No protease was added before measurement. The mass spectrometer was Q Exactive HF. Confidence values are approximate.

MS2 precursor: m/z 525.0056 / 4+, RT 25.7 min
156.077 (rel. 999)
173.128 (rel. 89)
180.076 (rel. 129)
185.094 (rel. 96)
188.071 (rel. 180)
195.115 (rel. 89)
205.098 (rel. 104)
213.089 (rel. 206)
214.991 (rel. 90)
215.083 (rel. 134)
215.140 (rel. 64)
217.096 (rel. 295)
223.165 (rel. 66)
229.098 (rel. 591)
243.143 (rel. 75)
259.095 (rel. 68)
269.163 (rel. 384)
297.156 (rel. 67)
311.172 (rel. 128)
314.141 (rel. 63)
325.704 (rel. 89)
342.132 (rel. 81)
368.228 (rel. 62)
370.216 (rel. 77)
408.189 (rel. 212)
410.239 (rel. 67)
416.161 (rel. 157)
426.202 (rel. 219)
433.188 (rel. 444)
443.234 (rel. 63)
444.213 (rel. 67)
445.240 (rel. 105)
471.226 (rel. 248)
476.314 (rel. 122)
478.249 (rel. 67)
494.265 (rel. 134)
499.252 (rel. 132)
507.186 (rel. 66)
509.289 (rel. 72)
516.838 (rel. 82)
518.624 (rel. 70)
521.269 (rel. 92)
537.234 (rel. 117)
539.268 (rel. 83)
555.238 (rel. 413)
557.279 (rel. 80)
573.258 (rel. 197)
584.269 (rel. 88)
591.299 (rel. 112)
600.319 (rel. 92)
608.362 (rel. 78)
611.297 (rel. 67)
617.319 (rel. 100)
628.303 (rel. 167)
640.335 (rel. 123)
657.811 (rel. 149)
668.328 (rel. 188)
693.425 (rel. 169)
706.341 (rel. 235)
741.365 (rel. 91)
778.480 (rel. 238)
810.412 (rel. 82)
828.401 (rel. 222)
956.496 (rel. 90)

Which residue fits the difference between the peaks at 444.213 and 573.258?
They sit 129.045 apart, and that matches glutamate (E) (residue mass 129.043).

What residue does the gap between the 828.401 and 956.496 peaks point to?
It works out to 128.095, which fits lysine (K) (residue mass 128.095).

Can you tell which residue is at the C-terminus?
Histidine, written H.

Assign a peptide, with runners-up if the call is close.
- EGKEELPDENKSLEETLH	99%

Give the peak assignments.
156.077 y1 | 555.238 b5-H2O | 269.163 y2 | 471.226 y12 3+ | 706.341 y12 2+ | 828.401 y7 | 426.202 b4-H2O | 213.089 PD internal | 573.258 b5 | 668.328 b6-H2O | 628.303 y5 | 657.811 y11 2+ | 499.252 y4 | 591.299 y10-H2O 2+ | 185.094 PD-CO internal | 741.365 y6 | 956.496 y8 | 584.269 PDENK internal | 810.412 y7-H2O | 342.132 PDE internal | 370.216 y3 | 259.095 EE internal | 444.213 b4 | 297.156 b3-H2O | 215.140 TL internal

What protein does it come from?
Caveolae-associated protein 2 (CAVIN2, O95810), residues 181 to 198.